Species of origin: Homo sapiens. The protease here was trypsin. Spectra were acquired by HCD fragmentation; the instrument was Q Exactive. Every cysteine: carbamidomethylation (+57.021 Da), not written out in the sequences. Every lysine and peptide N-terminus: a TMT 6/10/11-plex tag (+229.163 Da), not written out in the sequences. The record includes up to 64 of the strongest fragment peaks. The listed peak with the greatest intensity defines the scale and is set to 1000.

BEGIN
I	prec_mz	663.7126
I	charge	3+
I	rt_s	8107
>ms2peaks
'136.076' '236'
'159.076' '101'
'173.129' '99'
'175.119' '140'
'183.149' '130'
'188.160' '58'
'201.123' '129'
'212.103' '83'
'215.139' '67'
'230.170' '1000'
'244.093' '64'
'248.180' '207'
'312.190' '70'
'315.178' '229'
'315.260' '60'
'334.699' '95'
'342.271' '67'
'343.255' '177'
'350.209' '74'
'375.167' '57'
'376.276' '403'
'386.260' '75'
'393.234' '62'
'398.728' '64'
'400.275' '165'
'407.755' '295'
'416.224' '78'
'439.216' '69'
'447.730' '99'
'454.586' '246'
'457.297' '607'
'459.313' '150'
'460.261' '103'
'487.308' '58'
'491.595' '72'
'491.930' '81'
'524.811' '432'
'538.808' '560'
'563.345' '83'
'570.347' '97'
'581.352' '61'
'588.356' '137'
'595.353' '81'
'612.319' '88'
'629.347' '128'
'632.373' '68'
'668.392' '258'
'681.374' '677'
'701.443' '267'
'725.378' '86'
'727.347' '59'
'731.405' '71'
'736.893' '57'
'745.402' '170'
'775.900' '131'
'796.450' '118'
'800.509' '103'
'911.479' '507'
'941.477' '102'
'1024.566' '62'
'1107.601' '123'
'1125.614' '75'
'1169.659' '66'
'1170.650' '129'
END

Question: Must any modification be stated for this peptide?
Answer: Modified: yes (oxidation on M13).

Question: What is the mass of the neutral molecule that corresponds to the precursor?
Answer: M = (m/z − 1.00728) × 3 = 1988.116 Da.

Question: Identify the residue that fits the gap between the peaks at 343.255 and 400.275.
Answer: A residue mass of 57.021, that of glycine (G), matches the observed gap of 57.020.

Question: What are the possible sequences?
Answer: LGGPNQDLTVLEM(ox)K (0.90)

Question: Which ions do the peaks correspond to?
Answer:
GGP internal: 212.103
tag ion: 230.170
a1: 315.260
b1: 343.255
y1: 376.276
b2: 400.275
b3: 457.297
y2-CH4SO: 459.313
y3-CH4SO: 588.356
b5: 668.392
y4-CH4SO: 701.443
b6: 796.450
y5-CH4SO: 800.509
b7: 911.479
b8: 1024.566
b9-H2O: 1107.601
b9: 1125.614